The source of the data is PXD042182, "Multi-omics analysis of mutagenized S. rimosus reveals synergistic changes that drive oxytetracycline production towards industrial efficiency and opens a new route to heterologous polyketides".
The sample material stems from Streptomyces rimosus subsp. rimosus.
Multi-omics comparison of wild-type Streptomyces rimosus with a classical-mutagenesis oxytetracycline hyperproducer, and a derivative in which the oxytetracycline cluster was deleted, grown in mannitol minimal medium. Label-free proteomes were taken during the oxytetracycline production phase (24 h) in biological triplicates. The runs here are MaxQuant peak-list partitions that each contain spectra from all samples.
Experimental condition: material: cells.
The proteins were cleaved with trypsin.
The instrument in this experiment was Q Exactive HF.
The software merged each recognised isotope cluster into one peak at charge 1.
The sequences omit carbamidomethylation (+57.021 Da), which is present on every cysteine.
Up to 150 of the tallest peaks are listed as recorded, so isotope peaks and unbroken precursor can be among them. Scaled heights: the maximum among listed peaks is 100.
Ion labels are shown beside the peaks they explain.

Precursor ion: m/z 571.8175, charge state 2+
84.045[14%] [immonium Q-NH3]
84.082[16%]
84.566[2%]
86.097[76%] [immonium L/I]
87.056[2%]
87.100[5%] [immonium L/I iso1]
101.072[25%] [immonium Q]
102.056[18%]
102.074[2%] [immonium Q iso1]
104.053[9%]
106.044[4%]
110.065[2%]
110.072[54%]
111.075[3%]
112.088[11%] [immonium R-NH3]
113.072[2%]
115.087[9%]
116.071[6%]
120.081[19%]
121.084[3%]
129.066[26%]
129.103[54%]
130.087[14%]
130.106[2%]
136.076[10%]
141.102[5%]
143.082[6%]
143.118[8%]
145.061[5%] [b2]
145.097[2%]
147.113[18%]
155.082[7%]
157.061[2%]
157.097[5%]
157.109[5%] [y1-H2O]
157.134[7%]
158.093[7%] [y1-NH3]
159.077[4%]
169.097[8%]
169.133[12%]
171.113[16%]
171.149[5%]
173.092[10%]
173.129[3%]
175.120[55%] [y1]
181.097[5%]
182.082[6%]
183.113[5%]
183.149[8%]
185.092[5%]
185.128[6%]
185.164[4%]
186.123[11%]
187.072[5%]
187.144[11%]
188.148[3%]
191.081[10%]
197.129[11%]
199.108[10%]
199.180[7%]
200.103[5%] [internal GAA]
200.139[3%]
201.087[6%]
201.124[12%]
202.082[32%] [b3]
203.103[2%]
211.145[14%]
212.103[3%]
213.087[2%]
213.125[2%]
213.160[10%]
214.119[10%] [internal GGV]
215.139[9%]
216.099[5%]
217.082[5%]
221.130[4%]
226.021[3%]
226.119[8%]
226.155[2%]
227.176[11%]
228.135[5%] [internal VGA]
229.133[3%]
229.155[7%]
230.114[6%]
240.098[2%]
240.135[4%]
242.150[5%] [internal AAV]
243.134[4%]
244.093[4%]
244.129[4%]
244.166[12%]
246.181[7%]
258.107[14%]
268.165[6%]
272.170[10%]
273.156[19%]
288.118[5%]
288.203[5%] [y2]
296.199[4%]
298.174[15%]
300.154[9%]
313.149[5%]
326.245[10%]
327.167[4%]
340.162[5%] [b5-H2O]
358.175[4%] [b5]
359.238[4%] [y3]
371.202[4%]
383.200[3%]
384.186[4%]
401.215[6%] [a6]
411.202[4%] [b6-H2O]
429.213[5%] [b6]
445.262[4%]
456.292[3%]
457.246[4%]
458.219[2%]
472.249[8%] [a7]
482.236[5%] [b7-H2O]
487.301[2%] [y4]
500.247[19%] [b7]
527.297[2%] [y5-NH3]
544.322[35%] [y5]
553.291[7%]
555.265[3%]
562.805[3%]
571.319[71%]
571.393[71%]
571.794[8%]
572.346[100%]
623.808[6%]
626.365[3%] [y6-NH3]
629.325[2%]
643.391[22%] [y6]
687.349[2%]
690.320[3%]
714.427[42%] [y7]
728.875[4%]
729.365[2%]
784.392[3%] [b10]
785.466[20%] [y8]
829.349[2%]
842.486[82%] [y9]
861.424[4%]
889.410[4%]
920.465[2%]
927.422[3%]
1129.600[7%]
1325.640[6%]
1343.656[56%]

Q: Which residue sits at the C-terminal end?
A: R (arginine).

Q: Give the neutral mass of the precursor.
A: By the relation M = (m/z − 1.00728) × 2, M is 1141.620 Da.

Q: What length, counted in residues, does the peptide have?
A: Its length is 13 residues.

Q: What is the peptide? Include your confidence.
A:
#1 SGGVGAAVGQALR, 99%

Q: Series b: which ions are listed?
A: b2, b3, b5, b6, b7 and b10.

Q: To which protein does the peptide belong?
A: 1-deoxy-D-xylulose-5-phosphate synthase (dxs1, A0ABY3YZF5), residues 562 to 574.

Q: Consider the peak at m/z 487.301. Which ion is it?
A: Ion: y4. m/z: 487.301. Corresponds to the last 4 residues (QALR), charge 1+.